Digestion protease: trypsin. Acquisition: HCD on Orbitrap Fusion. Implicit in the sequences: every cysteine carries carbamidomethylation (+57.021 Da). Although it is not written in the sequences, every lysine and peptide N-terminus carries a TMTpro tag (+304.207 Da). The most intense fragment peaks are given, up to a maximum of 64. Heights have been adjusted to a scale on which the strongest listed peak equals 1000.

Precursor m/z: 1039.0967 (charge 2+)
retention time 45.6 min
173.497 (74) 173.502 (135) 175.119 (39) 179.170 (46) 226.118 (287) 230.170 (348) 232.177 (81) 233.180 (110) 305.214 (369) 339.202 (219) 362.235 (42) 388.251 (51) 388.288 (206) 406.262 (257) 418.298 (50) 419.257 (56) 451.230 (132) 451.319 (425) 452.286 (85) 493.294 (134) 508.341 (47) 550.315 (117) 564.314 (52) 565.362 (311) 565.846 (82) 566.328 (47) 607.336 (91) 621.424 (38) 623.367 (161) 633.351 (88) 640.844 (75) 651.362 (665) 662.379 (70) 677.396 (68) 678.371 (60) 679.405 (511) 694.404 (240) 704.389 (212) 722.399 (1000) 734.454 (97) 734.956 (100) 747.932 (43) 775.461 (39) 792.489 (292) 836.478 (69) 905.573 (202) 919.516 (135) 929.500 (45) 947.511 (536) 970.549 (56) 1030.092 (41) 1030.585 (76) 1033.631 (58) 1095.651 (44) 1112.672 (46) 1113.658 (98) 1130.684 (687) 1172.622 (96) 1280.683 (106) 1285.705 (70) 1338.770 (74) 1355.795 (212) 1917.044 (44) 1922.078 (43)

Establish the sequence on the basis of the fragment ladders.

Precursor m/z = 1039.0967, charge = 2+, neutral mass = 2076.179 Da.

y series, read from the C-terminus, beginning at water plus a proton (19.018):
y1 451.319: +432.301 = K(+304.21)
y2 565.362: +114.043 = N
y3 679.405: +114.043 = N
y4 792.489: +113.084 = L/I
y5 905.573: +113.084 = L/I
y6 1033.631: +128.058 = Q
y7 1130.684: +97.053 = P
y9 1355.795: +225.111 = a gap, perhaps P + Q
Mass difference, last y ion to MH+: 721.39 = a gap, left open

b series, read from the N-terminus, starting from a proton (1.007):
b1 406.262: +405.255 = T with the terminal +304.21
b2 493.294: +87.032 = S
b3 550.315: +57.021 = G
b4 651.362: +101.047 = T
b5 722.399: +71.037 = A
b7 947.511: +225.112 = a gap, perhaps P + Q
b9 1172.622: +225.111 = a gap, perhaps P + Q
b10 1285.705: +113.083 = L/I

Putting the steps together: TSGTA(225.112 Da)PQLLNNK. This is not a full sequence. L = Leu or Ile.

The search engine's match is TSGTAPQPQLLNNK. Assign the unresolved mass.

225.112 Da is PQ, whose residues add up to 225.111.
Total: 2076.182 Da calculated, 2076.179 Da from the precursor.

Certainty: 99%
Assignments: y1 at 451.32, y2 at 565.36, y3 at 679.41, y4 at 792.49, y5 at 905.57, y6 at 1033.63, y7 at 1130.68, y7++ at 565.85, y9 at 1355.80, y13++ at 836.48, b1 at 406.26, b2 at 493.29, b3 at 550.32, b4 at 651.36, b5 at 722.40, b7 at 947.51, b9 at 1172.62, b10 at 1285.71, y3-NH3 at 662.38, y4-NH3 at 775.46, y7-NH3 at 1113.66, y9-NH3 at 1338.77, b4-H2O at 633.35, b5-H2O at 704.39, b7-H2O at 929.50, a4 at 623.37, a5 at 694.40, a7 at 919.52, prec-H2O++ at 1030.09, prec-NH3++ at 1030.59, internal-PQ at 226.12, internal-PQL at 339.20, internal-PQPQ at 451.23, internal-PQLL at 452.29, internal-PQPQL at 564.31, internal-PQLLN at 566.33, internal-PQPQLL at 677.40, intact tag at 305.21